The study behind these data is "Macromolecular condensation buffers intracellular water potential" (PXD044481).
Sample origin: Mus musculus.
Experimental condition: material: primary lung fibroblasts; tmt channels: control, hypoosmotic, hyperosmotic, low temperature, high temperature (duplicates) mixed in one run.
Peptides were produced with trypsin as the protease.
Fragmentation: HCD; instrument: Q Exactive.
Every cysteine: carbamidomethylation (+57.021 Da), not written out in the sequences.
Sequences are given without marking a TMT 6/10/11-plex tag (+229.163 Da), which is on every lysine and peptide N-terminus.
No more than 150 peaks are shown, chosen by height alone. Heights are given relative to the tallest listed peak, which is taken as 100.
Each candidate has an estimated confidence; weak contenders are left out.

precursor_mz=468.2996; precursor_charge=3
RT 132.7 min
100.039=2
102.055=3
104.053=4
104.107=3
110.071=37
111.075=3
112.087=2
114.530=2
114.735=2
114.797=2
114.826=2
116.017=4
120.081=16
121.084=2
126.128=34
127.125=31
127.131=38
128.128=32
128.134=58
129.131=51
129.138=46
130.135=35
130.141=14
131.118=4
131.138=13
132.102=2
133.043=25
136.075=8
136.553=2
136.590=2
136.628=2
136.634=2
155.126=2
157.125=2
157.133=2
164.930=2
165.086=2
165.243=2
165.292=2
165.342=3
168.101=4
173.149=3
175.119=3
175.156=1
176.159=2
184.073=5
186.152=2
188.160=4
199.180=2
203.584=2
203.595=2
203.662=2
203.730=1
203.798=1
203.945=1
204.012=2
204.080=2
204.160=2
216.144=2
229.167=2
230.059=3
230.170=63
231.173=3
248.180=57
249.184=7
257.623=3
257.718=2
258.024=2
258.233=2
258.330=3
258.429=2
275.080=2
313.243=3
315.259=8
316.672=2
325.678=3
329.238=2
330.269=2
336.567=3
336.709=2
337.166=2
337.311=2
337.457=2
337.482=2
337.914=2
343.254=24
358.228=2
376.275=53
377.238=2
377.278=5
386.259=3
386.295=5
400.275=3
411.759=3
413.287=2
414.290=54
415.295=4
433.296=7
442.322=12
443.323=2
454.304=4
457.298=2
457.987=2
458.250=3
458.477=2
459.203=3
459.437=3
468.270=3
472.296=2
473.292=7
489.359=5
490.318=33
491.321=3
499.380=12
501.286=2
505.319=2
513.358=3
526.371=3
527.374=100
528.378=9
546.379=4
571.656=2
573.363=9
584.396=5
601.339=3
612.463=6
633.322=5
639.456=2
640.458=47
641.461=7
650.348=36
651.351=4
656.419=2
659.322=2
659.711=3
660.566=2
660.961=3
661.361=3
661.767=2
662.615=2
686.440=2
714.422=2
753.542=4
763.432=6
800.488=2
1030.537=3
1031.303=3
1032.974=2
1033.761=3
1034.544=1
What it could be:
1) LALIICNK [0.99]
Mods: only the fixed ones
Formula: C58[13C]8H117N13[15N]2O15S
Monoisotopic mass: 1401.8783 Da
Bonds covered: 7 of 7
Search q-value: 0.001
Species: Mus musculus
Observed mass: 1401.877 Da
Order taken from the database: none
Labelled peaks:
126.128,tag reporter
127.125,tag reporter
127.131,tag reporter
128.128,tag reporter
128.134,tag reporter
129.131,tag reporter
129.138,tag reporter
130.135,tag reporter
130.141,tag reporter
131.138,tag reporter
133.043,imm C(cam)
230.170,tag ion
231.173,tag ion 13C
275.080,internal CN
315.259,a1
325.678,y3(2+)
343.254,b1
376.275,y1
377.278,y1 13C
386.295,a2
414.290,b2
415.295,b2 13C
473.292,y2-17
490.318,y2
491.321,y2 13C
499.380,a3
527.374,b3
528.378,b3 13C
612.463,a4
633.322,y3-17
640.458,b4
641.461,b4 13C
650.348,y3
651.351,y3 13C
753.542,b5
763.432,y4